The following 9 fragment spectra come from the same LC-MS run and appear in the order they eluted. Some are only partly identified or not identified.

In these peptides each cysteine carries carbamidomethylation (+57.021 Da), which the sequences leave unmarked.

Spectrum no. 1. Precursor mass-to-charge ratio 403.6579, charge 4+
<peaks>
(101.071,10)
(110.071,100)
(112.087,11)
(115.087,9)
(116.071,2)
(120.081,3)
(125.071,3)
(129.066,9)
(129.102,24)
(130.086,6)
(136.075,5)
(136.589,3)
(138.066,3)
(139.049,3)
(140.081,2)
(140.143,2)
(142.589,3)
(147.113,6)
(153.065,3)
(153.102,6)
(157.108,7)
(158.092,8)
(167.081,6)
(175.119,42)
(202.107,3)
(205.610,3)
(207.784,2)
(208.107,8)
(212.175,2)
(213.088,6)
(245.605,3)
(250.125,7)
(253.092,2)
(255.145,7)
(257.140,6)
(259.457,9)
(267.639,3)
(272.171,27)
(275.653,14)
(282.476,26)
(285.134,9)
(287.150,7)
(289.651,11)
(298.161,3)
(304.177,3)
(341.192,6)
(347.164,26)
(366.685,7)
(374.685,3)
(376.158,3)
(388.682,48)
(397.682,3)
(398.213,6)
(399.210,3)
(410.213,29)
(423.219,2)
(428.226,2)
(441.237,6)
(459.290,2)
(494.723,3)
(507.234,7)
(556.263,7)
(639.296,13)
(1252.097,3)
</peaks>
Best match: HFRHDT(+79.97)PDSS(+79.97)PR, probability 0.80; alternatively HFRHDT(+79.97)PDS(+79.97)SPR, probability 0.15
The site of the modification is ambiguous.
Organism: Homo sapiens
Assigned peaks (best match): 110.071 is imm. H, 112.087 is imm. R-17, 120.081 is imm. F, 136.589 is y2(2+), 157.108 is y1-18, 158.092 is y1-17, 175.119 is y1, 213.088 is int. PD, 253.092 is int. HD, 255.145 is y2-17, 257.140 is a2, 272.171 is y2, 285.134 is b2, 289.651 is b4(2+), 304.177 is int. FR, 341.192 is y3-98, 347.164 is b5(2+), 388.682 is b6-98(2+), 428.226 is y4-98, 441.237 is b3, 494.723 is b8-98(2+), 556.263 is int. FRHD

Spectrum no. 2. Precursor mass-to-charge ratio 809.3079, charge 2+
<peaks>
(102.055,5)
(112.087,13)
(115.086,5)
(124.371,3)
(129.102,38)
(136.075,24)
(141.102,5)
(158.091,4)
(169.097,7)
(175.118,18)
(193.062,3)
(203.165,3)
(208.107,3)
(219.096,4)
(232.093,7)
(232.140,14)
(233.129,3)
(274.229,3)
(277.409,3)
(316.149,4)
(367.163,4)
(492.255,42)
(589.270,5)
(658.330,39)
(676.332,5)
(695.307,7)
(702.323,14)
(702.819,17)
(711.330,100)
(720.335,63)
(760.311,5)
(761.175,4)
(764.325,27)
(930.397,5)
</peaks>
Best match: SGSYSGRS(+79.97)PS(+79.97)PYGR, probability 0.90
Modifications: phosphorylation on S8 and phosphorylation on S10
Mass error: -0.6 ppm
Backbone bonds with an ion: 5 of 13
Organism: Homo sapiens
Assigned peaks: 112.087 is imm. R-17, 136.075 is imm. Y, 158.091 is y1-17, 175.118 is y1, 232.093 is b3, 232.140 is y2, 492.255 is y4, 658.330 is y6-98, 695.307 is b7, 760.311 is p-98(2+), 764.325 is b8-98

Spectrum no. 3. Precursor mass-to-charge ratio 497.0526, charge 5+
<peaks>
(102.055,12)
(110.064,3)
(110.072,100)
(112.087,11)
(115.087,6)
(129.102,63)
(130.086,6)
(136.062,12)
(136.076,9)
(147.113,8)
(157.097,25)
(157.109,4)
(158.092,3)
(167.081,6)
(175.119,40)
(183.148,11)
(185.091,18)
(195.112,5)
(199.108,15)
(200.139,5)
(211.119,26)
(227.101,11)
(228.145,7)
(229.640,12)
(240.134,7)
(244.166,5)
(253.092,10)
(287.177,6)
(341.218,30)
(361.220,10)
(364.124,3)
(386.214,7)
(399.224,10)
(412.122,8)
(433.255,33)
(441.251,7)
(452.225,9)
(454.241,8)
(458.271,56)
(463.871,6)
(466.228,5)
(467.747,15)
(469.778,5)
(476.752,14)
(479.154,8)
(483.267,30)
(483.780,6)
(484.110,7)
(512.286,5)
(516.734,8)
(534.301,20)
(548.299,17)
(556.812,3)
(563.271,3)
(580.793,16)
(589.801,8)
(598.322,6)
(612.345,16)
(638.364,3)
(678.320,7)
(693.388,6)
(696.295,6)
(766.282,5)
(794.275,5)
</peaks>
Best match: ARPLRVGDTEKPEPERS(+79.97)PPNR, probability 0.90
Modifications: phosphorylation on S17
Mass error: -0.8 ppm
Backbone bonds with an ion: 9 of 20
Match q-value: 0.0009
Organism: Homo sapiens
Assigned peaks: 102.055 is imm. E, 112.087 is imm. R-17, 157.109 is y1-18, 158.092 is y1-17, 175.119 is y1, 211.119 is b2-17, 228.145 is b2, 386.214 is y3, 433.255 is b8(2+), 467.747 is y8-98(2+), 483.267 is y4, 483.780 is b9(2+), 516.734 is y8(2+), 548.299 is b10(2+), 580.793 is y10-98(2+), 612.345 is b11(2+), 638.364 is int. PLRVGD

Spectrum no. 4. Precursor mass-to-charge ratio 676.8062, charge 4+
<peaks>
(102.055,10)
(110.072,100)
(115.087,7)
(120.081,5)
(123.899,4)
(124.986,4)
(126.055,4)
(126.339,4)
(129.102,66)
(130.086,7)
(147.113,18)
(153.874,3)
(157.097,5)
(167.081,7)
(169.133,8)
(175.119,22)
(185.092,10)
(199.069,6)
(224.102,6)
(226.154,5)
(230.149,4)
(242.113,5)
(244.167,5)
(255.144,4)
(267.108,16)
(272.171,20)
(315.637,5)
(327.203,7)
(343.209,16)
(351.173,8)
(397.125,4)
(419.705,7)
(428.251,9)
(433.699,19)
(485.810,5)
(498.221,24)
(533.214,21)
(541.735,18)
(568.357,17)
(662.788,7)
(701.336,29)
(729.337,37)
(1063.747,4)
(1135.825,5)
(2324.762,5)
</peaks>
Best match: DRTCPVHESPSGIDTSETS(+79.97)PKAPR, probability 0.55; alternatively DRTCPVHESPS(+79.97)GIDTSETSPKAPR, probability 0.10; alternatively DRTCPVHESPSGIDTS(+79.97)ETSPKAPR, probability 0.10; alternatively DRTCPVHESPSGIDT(+79.97)SETSPKAPR, probability 0.05
The site of the modification is ambiguous.
Assigned peaks (best match): 102.055 is imm. E, 110.072 is imm. H, 157.097 is int. SP-28, 167.081 is int. SP-18, 175.119 is y1, 185.092 is int. SP, 224.102 is int. PSG-18, 226.154 is int. PK, 242.113 is int. PSG, 255.144 is y2-17, 267.108 is b4(2+), 272.171 is y2, 315.637 is b5(2+), 343.209 is y3, 433.699 is b7(2+), 498.221 is b8(2+), 533.214 is b4, 541.735 is b9(2+), 568.357 is y5, 701.336 is a6, 729.337 is b6

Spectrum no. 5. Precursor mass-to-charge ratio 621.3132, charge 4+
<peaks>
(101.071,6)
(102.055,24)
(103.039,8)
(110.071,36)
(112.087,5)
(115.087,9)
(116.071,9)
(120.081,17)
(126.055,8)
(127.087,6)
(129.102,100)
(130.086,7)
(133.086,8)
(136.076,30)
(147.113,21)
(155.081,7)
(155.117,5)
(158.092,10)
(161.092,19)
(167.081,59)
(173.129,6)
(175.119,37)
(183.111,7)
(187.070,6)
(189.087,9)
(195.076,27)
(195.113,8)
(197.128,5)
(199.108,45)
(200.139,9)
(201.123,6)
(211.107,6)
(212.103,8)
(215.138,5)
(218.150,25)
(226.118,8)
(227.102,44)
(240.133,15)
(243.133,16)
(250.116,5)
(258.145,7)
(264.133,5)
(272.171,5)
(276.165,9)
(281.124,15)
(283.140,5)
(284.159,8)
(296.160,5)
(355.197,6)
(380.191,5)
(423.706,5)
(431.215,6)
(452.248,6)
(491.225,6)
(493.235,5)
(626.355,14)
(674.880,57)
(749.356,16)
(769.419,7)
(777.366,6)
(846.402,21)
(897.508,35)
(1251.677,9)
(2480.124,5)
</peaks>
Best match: TSLEVS(+79.97)PNPEPPEKPVRTPEAK, probability 0.90
Modifications: phosphorylation on S6
Mass error: +3.4 ppm
Backbone bonds with an ion: 7 of 21
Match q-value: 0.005
Organism: Homo sapiens
Assigned peaks: 102.055 is imm. E, 112.087 is imm. R-17, 129.102 is y1-18, 130.086 is y1-17, 147.113 is y1, 161.092 is a2, 189.087 is b2, 200.139 is y2-18, 201.123 is y2-17, 218.150 is y2, 284.159 is b3-18, 355.197 is int. PEK, 431.215 is b4, 452.248 is int. PPEK, 626.355 is y11(2+), 674.880 is y12(2+), 897.508 is y8

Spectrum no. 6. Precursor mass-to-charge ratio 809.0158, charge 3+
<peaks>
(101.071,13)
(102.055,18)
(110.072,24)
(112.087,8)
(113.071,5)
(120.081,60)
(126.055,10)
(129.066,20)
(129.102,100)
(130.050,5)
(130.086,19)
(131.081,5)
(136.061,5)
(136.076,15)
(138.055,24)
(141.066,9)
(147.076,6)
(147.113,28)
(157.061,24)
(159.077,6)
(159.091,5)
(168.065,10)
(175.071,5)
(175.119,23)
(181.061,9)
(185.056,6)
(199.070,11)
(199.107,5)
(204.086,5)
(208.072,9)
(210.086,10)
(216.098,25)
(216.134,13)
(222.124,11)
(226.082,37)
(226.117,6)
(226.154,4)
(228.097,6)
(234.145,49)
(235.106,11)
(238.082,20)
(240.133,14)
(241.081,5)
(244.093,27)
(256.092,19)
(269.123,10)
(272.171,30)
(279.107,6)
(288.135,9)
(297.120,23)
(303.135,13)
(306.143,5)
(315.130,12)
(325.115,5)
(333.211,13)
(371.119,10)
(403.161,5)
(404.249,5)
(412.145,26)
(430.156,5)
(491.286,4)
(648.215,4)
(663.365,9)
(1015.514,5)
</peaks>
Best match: SSSADFGTFNTS(+79.97)QSHQTASAVSK, probability 0.40; alternatively SSSADFGTFNT(+79.97)SQSHQTASAVSK, probability 0.15; alternatively SSS(+79.97)ADFGTFNTSQSHQTASAVSK, probability 0.10; alternatively S(+79.97)SSADFGTFNTSQSHQTASAVSK, probability 0.05
The site of the modification is ambiguous.
Assigned peaks (best match): 101.071 is imm. Q, 110.072 is imm. H, 120.081 is imm. F, 129.102 is y1-18, 130.086 is y1-17, 147.076 is a2, 147.113 is y1, 157.061 is b2-18, 175.071 is b2, 216.134 is y2-18, 234.145 is y2, 244.093 is b3-18, 288.135 is int. FGT-18, 306.143 is int. FGT, 315.130 is b4-18, 333.211 is y3, 404.249 is y4, 430.156 is b5-18, 491.286 is y5, 663.365 is y7, 1015.514 is y10

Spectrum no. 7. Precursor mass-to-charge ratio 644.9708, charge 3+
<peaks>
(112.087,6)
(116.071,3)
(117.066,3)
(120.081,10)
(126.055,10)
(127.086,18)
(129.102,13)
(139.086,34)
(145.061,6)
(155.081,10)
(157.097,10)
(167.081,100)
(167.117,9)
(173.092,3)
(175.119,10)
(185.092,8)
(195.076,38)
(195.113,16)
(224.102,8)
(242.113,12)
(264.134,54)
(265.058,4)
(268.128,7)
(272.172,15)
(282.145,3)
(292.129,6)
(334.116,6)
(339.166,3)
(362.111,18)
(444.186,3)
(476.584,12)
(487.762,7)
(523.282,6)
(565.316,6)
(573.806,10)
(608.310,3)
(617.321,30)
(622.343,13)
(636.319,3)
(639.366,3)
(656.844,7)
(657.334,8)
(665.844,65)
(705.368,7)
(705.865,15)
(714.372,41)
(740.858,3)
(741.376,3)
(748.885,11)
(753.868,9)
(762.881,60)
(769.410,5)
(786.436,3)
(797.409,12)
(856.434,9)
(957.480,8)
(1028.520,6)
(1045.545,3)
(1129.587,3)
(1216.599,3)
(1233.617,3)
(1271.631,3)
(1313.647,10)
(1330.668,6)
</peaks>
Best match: SGPPS(+79.97)PPSTATSFGGPRPR, probability 0.99
Modifications: phosphorylation on S5
Mass error: +0.8 ppm
Backbone bonds with an ion: 13 of 18
Organism: Homo sapiens
Assigned peaks: 112.087 is imm. R-17, 117.066 is a2, 120.081 is imm. F, 127.086 is int. GP-28, 145.061 is b2, 155.081 is int. GP, 157.097 is int. PS-28, 167.081 is int. PS-18, 167.117 is int. PP-28, 173.092 is int. TA, 175.119 is y1, 185.092 is int. PS, 195.113 is int. PP, 224.102 is b3-18, 242.113 is b3, 264.134 is int. PPS-18, 265.058 is int. PS(+79.97), 272.172 is y2, 282.145 is int. PPS, 292.129 is int. SFG, 339.166 is b4, 362.111 is int. PPS(+79.97), 487.762 is y9(2+), 523.282 is y10(2+), 565.316 is y5-17, 573.806 is y11(2+), 608.310 is y12-18(2+), 617.321 is y12(2+), 622.343 is y6-17, 639.366 is y6, 656.844 is y13-18(2+), 657.334 is y13-17(2+), 665.844 is y13(2+), 705.368 is y14-18(2+), 705.865 is y14-17(2+), 714.372 is y14(2+), 748.885 is y15-98(2+), 769.410 is y7-17, 786.436 is y7, 797.409 is y16-98(2+), 856.434 is y8-17, 957.480 is y9-17, 1028.520 is y10-17, 1045.545 is y10, 1129.587 is y11-17, 1216.599 is y12-17, 1233.617 is y12, 1313.647 is y13-17, 1330.668 is y13

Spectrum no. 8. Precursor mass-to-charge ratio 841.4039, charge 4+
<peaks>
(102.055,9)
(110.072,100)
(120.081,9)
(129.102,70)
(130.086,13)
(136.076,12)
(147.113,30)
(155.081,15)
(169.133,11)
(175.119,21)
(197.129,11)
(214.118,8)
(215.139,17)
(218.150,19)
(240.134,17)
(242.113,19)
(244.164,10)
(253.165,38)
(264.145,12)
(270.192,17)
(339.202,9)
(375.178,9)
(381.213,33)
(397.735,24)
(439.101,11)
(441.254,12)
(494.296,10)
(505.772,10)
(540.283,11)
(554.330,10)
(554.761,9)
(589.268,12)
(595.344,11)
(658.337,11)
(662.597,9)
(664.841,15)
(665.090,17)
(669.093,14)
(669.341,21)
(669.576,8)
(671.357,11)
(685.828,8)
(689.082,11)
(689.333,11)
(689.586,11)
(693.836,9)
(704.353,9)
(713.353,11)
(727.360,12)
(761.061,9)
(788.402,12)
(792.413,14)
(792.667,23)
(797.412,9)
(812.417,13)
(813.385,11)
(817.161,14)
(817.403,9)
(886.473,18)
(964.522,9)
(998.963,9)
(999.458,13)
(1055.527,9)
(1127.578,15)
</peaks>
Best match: LRPTRTS(+79.97)SES(+79.97)IYSRPGSSIPGSPGHTIYAK, probability 0.30; alternatively LRPT(+79.97)RTSSES(+79.97)IYSRPGSSIPGSPGHTIYAK, probability 0.10; alternatively LRPTRT(+79.97)SSES(+79.97)IYSRPGSSIPGSPGHTIYAK, probability 0.10; alternatively LRPTRTSS(+79.97)ES(+79.97)IYSRPGSSIPGSPGHTIYAK, probability 0.05
The site of the modification is ambiguous.
Assigned peaks (best match): 102.055 is imm. E, 110.072 is imm. H, 129.102 is y1-18, 130.086 is y1-17, 136.076 is imm. Y, 147.113 is y1, 155.081 is int. PG, 175.119 is b3-18(2+), 197.129 is int. TI-18, 215.139 is int. TI, 218.150 is y2, 242.113 is int. PGS, 253.165 is b2-17, 270.192 is b2, 381.213 is y3, 397.735 is b7-98(2+), 441.254 is b8-98(2+), 494.296 is y4, 505.772 is b9-98(2+), 554.761 is b9(2+), 589.268 is b10-98(2+), 595.344 is y5, 886.473 is y8, 999.458 is y27(3+), 1127.578 is y11

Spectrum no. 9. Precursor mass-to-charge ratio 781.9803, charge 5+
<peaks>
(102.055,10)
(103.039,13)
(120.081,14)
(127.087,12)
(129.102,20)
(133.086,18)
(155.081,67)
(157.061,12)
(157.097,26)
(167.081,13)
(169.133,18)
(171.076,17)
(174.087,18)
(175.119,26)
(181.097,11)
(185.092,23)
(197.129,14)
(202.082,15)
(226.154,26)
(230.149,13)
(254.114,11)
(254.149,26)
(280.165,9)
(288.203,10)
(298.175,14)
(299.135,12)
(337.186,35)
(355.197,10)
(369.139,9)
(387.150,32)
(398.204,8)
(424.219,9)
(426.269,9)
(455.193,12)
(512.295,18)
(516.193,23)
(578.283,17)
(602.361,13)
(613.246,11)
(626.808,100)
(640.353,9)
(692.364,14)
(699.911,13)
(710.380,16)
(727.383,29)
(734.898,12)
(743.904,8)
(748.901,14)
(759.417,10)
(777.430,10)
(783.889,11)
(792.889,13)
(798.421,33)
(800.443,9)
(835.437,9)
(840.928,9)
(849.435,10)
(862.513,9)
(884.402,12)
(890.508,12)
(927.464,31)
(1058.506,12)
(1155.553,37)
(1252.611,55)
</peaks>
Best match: NSPVTKT(+79.97)PPRDLPTIPGVTSPSSDEPPMEASQSHLR, probability 0.65; alternatively NSPVT(+79.97)KTPPRDLPTIPGVTSPSSDEPPMEASQSHLR, probability 0.15; alternatively NSPVTKTPPRDLPT(+79.97)IPGVTSPSSDEPPMEASQSHLR, probability 0.05
The site of the modification is ambiguous.
Organism: Homo sapiens
Assigned peaks (best match): 102.055 is imm. E, 127.087 is int. PG-28, 129.102 is int. GV-28, 155.081 is int. PG, 157.097 is int. GV, 167.081 is int. SP-18, 169.133 is int. PV-28, 174.087 is a2, 175.119 is y1, 185.092 is int. SP, 197.129 is int. PV, 202.082 is b2, 230.149 is int. TK, 254.149 is int. PGV, 280.165 is int. PVT-18, 288.203 is y2, 298.175 is int. PVT, 299.135 is b3, 355.197 is int. PGVT, 387.150 is int. PSSD, 398.204 is b4, 426.269 is int. PVTK, 455.193 is int. EPPM, 512.295 is y4, 516.193 is int. PSSDE, 578.283 is y10(2+), 613.246 is int. PSSDEP, 626.808 is y11(2+), 640.353 is y5, 710.380 is b7-98, 727.383 is y6, 743.904 is b14-98(2+), 783.889 is b14-18(2+), 792.889 is b14(2+), 798.421 is y7, 800.443 is b15-98(2+), 840.928 is b15-17(2+), 849.435 is b15(2+), 884.402 is y16(2+), 927.464 is y8, 1058.506 is y9, 1155.553 is y10, 1252.611 is y11

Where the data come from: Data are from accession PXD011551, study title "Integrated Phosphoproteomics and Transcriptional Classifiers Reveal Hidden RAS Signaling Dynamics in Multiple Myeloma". The sample was sourced from Homo sapiens. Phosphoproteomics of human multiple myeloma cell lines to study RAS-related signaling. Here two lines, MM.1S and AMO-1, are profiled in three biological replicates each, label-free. Recorded for this sample: health: multiple myeloma; strain: MM.1S; extract: phosphopeptide enrichment (Fe3+-IMAC). Protein digestion was performed with trypsin. Measured on Q Exactive Plus (HCD).